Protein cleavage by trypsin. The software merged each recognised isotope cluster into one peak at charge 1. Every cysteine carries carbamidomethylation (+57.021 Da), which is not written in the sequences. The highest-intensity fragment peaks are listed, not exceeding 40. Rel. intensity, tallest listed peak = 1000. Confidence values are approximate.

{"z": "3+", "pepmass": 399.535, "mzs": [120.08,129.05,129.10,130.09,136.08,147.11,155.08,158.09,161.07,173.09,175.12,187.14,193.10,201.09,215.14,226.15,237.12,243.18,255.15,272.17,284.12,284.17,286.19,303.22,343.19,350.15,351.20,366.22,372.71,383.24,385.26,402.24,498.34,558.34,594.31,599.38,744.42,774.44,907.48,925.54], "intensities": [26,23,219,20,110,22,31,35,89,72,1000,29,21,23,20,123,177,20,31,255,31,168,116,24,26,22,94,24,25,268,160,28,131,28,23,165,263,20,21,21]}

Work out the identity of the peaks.
| m/z | ion |
|---|---|
| 147.11 | y1 +K |
| 402.24 | y4 +PAS |
| 558.34 | y5 +R |
| 744.42 | y6 +W |
| 372.71 | y6++ |
| 907.48 | y7 +Y |
| 129.10 | y1-H2O |
| 130.09 | y1-NH3 |
| 161.07 | a2 |
| 136.08 | imm(Y) |

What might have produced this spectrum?
GMTYWRPASK
Estimated probability: 99%
Alternatives: none

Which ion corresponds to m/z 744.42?
The ion y6 gives the peak at m/z 744.42; it corresponds to the last 6 residues (WRPASK), charge 1+.

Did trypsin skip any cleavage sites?
No site was missed.